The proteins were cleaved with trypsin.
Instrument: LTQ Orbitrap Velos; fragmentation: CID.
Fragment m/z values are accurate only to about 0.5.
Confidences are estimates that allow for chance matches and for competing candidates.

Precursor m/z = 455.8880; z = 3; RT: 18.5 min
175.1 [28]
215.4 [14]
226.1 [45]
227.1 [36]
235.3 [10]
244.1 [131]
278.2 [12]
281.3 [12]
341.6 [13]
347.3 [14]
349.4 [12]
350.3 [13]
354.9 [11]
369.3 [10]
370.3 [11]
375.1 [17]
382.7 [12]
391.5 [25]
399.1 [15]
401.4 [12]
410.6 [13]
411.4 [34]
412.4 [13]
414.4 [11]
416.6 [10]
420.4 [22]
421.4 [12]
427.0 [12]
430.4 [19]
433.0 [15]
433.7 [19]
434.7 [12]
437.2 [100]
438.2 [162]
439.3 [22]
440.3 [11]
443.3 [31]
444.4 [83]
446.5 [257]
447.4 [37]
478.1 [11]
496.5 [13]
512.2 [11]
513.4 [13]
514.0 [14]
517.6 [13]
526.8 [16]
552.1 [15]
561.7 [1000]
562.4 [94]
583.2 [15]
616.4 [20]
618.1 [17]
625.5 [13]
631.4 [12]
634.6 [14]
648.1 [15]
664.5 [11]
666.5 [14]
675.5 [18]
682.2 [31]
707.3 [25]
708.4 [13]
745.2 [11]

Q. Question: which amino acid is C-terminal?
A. Arginine [R].

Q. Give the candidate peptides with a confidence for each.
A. DQPADGNLVSGHR, 99%

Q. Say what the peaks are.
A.
175.1	y1
226.1	b2-H2O
244.1	b2
391.5	y7²⁺
420.4	y8²⁺
438.2	y4-H2O
446.5	b9-H2O²⁺
561.7	y11²⁺